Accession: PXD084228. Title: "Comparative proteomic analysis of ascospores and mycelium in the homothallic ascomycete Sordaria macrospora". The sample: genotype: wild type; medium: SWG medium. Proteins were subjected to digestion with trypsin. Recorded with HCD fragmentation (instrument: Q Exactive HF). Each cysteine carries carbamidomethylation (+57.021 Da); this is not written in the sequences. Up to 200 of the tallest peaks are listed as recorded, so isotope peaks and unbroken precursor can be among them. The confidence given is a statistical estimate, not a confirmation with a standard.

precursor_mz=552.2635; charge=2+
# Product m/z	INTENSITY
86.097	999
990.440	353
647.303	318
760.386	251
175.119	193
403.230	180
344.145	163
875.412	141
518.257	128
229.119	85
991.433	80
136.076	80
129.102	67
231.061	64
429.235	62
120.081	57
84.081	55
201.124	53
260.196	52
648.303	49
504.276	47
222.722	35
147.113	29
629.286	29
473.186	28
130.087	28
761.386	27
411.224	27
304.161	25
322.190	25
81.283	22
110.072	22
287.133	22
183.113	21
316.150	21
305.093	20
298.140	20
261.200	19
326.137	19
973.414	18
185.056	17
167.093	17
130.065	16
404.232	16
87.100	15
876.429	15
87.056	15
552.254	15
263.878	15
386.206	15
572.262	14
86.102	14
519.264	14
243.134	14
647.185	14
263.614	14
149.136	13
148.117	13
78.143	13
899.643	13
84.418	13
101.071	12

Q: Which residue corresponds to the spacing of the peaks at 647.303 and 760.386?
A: Gap: 113.083 | Match: leucine or isoleucine (L/I) | Residue mass: 113.084

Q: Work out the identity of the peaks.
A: 175.119 = y1; 304.161 = y2; 403.230 = y3; 518.257 = y4; 647.303 = y5; 760.386 = y6; 875.412 = y7; 990.440 = y8; 229.119 = b2; 344.145 = b3; 287.133 = y2-NH3; 386.206 = y3-NH3; 629.286 = y5-H2O; 973.414 = y8-NH3; 326.137 = b3-H2O; 201.124 = a2; 316.150 = a3; 231.061 = int(N[+0.9840]D); 243.134 = int(IE); 473.186 = int(N[+0.9840]DIE); 86.097 = imm L/I; 87.100 = imm L/I 13C; 404.232 = y3 13C; 519.264 = y4 13C; 648.303 = y5 13C; 761.386 = y6 13C

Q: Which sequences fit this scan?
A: LN[+0.9840]DIEDVER
P(correct): 99%

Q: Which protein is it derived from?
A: Inorganic pyrophosphatase (SMACR_00229, A0A8S9A903), residues 260 to 268.